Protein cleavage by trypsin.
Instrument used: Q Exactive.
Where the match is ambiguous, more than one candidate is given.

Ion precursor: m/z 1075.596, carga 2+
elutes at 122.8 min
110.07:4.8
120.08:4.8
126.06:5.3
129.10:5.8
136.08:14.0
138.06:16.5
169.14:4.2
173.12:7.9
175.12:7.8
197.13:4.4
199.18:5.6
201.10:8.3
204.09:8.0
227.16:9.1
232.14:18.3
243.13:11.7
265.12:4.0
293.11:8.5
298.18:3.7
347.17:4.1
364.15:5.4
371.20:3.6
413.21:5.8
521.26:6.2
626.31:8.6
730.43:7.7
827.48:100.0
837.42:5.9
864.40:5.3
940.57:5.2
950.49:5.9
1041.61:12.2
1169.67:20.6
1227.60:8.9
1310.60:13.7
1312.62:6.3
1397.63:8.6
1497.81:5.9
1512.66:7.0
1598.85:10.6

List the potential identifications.
IELPVTDNVQTIPPPYVVR
How sure: high
Other candidates: none

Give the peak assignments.
Y immonium 136.08 | y1 175.12 | internal PV 197.13 | b2 243.13 | internal PVT 298.18 | internal PVTD 413.21 | internal PVTDNV 626.31 | y6 730.43 | y7 827.48 | y8 940.57 | y9 1041.61 | y10 1169.67 | y13 1497.81 | y14 1598.85

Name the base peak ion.
The ion y7 gives the peak at m/z 827.48; it corresponds to the last 7 residues (PPPYVVR), charge 1+.